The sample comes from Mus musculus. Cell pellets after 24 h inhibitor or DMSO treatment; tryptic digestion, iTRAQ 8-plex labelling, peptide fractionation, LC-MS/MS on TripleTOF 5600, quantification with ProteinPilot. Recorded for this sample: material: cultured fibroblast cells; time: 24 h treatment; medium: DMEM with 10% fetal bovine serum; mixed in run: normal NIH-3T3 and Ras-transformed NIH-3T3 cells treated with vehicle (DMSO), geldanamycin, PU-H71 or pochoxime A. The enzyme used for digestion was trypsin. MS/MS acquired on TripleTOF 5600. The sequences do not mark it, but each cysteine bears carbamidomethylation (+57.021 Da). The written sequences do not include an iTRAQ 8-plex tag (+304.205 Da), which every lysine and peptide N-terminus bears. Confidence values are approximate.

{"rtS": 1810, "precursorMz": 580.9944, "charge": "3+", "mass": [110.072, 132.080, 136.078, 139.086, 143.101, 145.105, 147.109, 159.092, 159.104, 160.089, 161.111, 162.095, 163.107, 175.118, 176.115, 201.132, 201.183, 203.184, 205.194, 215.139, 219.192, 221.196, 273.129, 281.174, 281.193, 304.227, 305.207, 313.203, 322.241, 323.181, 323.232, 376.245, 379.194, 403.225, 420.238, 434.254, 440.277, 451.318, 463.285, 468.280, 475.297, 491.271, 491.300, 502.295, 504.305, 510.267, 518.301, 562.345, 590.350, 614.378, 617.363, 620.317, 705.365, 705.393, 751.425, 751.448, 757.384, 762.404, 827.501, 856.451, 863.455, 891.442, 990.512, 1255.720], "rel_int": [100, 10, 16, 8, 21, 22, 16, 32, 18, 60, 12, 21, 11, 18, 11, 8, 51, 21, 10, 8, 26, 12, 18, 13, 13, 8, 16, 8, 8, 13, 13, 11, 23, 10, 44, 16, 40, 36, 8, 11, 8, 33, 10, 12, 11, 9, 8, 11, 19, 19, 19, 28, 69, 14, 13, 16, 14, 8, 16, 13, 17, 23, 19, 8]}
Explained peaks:
m/z 451.32: y1 +K
m/z 614.38: y2 +Y
m/z 751.45: y3 +H
m/z 420.24: b1 +D
m/z 491.27: b2 +A
m/z 590.35: b3 +V
m/z 705.37: b4 +D
m/z 891.44: b5 +W
m/z 990.51: b6 +V
m/z 463.29: a2
m/z 562.35: a3
m/z 863.46: a5
m/z 110.07: imm. H
m/z 136.08: imm. Y
m/z 159.09: imm. W
Top candidate: DAVDWVHYK
Probability: 90%
Also possible: none
Modified residues: only the fixed ones
Molecular formula: C67[13C]14H121N19[15N]2O21
Share of listed intensity explained: 37%
Backbone bonds with an ion: 8 of 8
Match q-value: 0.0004
Protein: Cytosolic purine 5'-nucleotidase (Nt5c2, Q3V1L4)
Taxon: Mus musculus
Observed mass: 1739.961 Da